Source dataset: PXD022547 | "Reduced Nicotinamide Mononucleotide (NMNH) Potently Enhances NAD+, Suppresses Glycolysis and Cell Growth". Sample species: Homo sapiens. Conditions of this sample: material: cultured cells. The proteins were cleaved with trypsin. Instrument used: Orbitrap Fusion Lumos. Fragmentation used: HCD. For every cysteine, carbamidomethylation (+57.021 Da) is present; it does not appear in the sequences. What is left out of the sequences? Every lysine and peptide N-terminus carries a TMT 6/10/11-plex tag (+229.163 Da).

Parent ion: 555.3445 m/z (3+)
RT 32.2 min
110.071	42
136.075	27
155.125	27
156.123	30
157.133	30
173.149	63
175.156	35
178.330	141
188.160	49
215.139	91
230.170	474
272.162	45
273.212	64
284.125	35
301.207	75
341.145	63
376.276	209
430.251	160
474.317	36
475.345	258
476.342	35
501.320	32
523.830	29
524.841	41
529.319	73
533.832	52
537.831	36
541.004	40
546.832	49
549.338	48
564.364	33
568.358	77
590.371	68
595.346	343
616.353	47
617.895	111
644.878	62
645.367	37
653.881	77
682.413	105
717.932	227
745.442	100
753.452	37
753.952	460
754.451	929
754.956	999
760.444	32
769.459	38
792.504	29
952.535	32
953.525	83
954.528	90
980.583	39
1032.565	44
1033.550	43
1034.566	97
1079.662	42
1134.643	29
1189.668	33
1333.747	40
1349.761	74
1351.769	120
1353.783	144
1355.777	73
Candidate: AEVSTKDVK (near certain, 99%)
Modifications: only the fixed ones
Elemental formula: C65[13C]12H133N14[15N]3O22
Theoretical neutral mass: 1663.0125 Da
Mass error: -0.5 ppm
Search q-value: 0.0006
Taxon: Homo sapiens
Termini: one end was not made by the enzyme
Stretches of unproven order: none
Peak identities:
230.170 cleaved tag
273.212 a1+
301.207 b1+
376.276 y1+
430.251 b2+
474.317 y4++
475.345 y2+
501.320 a3+
524.841 y5++
529.319 b3+
537.831 b6++
549.338 p-H2O+++
568.358 y6++
590.371 y3+
595.346 b7++
616.353 b4+
617.895 y7++
644.878 b8++
682.413 y8++